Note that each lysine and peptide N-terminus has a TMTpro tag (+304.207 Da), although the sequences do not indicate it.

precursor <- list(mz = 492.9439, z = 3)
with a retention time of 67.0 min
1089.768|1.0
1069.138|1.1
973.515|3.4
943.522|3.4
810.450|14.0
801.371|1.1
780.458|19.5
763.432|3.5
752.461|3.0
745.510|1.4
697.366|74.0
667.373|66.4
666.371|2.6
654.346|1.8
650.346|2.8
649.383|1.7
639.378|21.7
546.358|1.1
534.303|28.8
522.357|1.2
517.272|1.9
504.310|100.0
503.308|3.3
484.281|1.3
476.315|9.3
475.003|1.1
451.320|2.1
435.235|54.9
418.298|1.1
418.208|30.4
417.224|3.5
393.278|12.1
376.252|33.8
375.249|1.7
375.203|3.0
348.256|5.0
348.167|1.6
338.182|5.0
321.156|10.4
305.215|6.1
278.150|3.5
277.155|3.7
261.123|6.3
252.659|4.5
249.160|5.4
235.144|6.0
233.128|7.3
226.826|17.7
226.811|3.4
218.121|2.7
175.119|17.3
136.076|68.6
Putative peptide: AQYLYVPYR
How sure: 99%
Alternative assignments: n/a
Matched intensity: 89% | Backbone bonds with an ion: 8 of 8 | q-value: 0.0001 | Neutral mass: 1475.810 Da | Order taken from the database: none
Peak annotations: 136.076 is immonium Y, 175.119 is y1, 218.121 is y3^2+, 233.128 is internal-PY-28, 249.160 is internal-YL-28, 261.123 is internal-PY, 277.155 is internal-YL, 305.215 is tag ion, 321.156 is y2-17, 338.182 is y2, 348.256 is a1, 376.252 is b1, 417.224 is y3-18, 418.208 is y3-17, 435.235 is y3, 476.315 is a2, 504.310 is b2, 517.272 is y4-17, 534.303 is y4, 639.378 is a3, 650.346 is b3-17, 667.373 is b3, 697.366 is y5, 752.461 is a4, 763.432 is b4-17, 780.458 is b4, 810.450 is y6, 943.522 is b5, 973.515 is y7

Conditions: Digestion: trypsin. Spectrometer: Orbitrap Fusion Lumos.